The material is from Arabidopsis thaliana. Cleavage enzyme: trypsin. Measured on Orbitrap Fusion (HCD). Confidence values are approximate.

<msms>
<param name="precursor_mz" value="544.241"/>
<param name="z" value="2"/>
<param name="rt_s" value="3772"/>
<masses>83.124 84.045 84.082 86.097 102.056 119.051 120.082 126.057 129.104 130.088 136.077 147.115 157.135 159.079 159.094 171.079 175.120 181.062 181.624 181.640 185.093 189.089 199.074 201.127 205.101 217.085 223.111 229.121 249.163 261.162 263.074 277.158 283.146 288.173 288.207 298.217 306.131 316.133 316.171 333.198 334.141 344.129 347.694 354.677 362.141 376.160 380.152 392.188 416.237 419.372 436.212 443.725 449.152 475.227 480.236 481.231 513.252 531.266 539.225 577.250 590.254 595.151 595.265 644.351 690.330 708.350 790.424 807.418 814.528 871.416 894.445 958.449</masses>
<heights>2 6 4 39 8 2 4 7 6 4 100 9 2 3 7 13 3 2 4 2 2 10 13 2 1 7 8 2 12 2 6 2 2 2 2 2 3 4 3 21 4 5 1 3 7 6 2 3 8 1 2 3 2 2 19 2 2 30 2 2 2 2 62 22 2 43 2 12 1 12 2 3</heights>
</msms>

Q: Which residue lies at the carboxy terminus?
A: Lysine, K.

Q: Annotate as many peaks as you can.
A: y1 +K = 147.115, y2 +W = 333.198, y3 +M[Oxidation] = 480.236, y4 +D = 595.265, y5 +L = 708.350, y5^2+ = 354.677, y6 +Y = 871.416, y6^2+ = 436.212, y7 +S = 958.449, b2 +ES = 217.085, b3 +Y = 380.152, y1-H2O = 129.104, y1-NH3 = 130.088, y2-NH3 = 316.171, y3-CH4SO = 416.237, y4-CH4SO = 531.266, y4-H2O = 577.250, y5-CH4SO = 644.351, y6-CH4SO = 807.418, y7-CH4SO = 894.445, b2-H2O = 199.074, b3-H2O = 362.141, b4-H2O = 475.227, b5-H2O = 590.254, a1 = 102.056, a2 = 189.089, internal LD-CO = 201.127, internal LD = 229.121, internal YL-CO = 249.163, internal DM[Oxidation] = 263.074, internal YL = 277.158, internal LDM[Oxidation] = 376.160, internal YLD = 392.188, internal YLDM[Oxidation] = 539.225, imm. E-H2O = 84.045, imm. K-NH3 = 84.082, imm. L/I = 86.097, imm. Y = 136.077, imm. W = 159.094

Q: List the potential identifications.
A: ESYLDM[Oxidation]WK [0.99]

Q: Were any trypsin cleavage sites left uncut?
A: There are none.